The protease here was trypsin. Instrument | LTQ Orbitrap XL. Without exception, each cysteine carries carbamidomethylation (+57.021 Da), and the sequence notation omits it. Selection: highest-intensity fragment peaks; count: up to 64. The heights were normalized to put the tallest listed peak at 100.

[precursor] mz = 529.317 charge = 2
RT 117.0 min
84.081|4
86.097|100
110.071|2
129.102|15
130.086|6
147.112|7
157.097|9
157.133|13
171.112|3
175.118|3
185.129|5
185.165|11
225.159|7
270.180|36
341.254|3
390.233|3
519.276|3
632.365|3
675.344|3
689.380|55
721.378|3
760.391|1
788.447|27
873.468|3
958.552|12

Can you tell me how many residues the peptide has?
Number of residues: 11.

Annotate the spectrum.
147.112: y1+ +K
390.233: y4+ +TAA
519.276: y5+ +E
632.365: y6+ +L
689.380: y7+ +G
788.447: y8+ +V
958.552: y10+ +GL
157.097: b2+ +VG
270.180: b3+ +L
130.086: y1-NH3+
129.102: a2+
171.112: int(GL)
84.081: Imm-K-NH3
86.097: Imm-L/I

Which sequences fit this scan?
VGLVGLETAAK 99%

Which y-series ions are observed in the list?
y1, y4, y5, y6, y7, y8 and y10.